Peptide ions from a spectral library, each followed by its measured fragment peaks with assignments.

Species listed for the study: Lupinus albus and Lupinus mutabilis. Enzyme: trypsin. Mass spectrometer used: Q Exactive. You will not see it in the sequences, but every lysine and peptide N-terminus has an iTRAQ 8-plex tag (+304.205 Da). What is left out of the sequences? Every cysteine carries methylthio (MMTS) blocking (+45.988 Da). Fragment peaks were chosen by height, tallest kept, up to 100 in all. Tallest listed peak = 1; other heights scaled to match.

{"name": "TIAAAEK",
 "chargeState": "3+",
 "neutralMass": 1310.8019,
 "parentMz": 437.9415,
 "mz": [808.417,734.396,732.454,722.436,661.419,651.398,620.354,590.382,580.361,575.344,572.369,562.346,519.345,501.334,491.324,475.317,473.326,461.302,451.318,420.241,418.296,406.261,392.243,388.249,374.233,362.233,344.166,331.212,309.695,305.213,298.160,295.695,281.679,260.173,258.147,251.171,233.127,230.117,226.124,223.198,221.194,219.196,215.127,205.193,203.183,201.172,194.629,188.131,187.127,185.120,173.095,170.096,165.120,162.116,161.108,159.100,157.118,155.083,153.109,149.119,147.112,145.107,143.097,141.098,139.089,136.078,130.079,127.089,104.056,102.058,101.083],
 "relInt": [0.03,0.12,0.08,0.10,0.37,0.22,0.11,0.75,0.37,0.06,0.04,0.19,0.56,0.15,0.10,0.04,0.05,0.05,1.00,0.04,0.03,0.44,0.20,0.39,0.17,0.15,0.08,0.04,0.04,0.19,0.04,0.15,0.04,0.03,0.08,0.06,0.04,0.04,0.04,0.06,0.10,0.43,0.06,0.07,0.12,0.52,0.03,0.06,0.05,0.02,0.11,0.02,0.04,0.13,0.06,0.05,0.03,0.03,0.23,0.04,0.07,0.26,0.35,0.08,0.04,0.12,0.06,0.03,0.07,0.27,0.02],
 "annotation": ["","","b5","y4","b4","y3","","b3","y2","","b3-18","y2-18","b2","b2-18","","","","","y1","","","b1","","","","","","","","whole tag","","","y2-18^2","","","","","","","","","","","","","","","","","","","","","","","","","","","","","","","","","","","","","",""]}
Estimated probability: 0.99

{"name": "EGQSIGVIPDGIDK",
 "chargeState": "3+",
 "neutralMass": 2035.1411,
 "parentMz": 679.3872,
 "mz": [1088.625,975.540,948.530,930.519,876.471,858.460,851.475,832.468,819.450,801.440,736.450,730.356,706.366,688.356,673.829,619.334,566.345,559.277,531.314,498.222,491.276,474.770,465.766,451.318,442.264,438.741,434.255,429.736,418.293,410.231,401.224,396.234,387.228,383.195,376.250,355.200,353.688,344.683,337.191,330.165,310.175,305.212,300.676,292.133,270.111,258.148,244.096,233.134,230.124,223.202,221.190,219.196,213.089,205.172,203.186,201.178,191.108,188.098,185.100,175.111,173.129,171.116,163.109,161.113,159.102,157.100,149.119,147.112,145.107,143.107,141.099,139.089,136.078,129.104,127.076,102.058,101.077],
 "relInt": [0.27,0.87,0.95,0.06,1.00,0.04,0.17,0.02,0.17,0.06,0.27,0.03,0.31,0.17,0.04,0.18,0.38,0.03,0.06,0.06,0.08,0.47,0.05,0.59,0.05,0.15,0.17,0.03,0.05,0.04,0.12,0.03,0.05,0.06,0.02,0.12,0.08,0.10,0.08,0.05,0.01,0.14,0.02,0.01,0.19,0.04,0.02,0.02,0.06,0.07,0.08,0.24,0.14,0.09,0.06,0.25,0.07,0.07,0.12,0.03,0.03,0.02,0.07,0.06,0.06,0.04,0.05,0.06,0.16,0.14,0.07,0.05,0.06,0.10,0.02,0.04,0.03],
 "annotation": ["b8","b7","y6","y6-18","b6","b6-18","y5","","b5","b5-18","y4","","b4","b4-18","","b3","y2","","y7^2","int PDGID","b2","y6^2","y6-18^2","y1","","","b1","","","","","","","int IPDG","","","","","","","","whole tag","","","","","","","","","","","","","","","","","","","","","","","","","","","","","","","","","","",""]}
Estimated probability: 0.99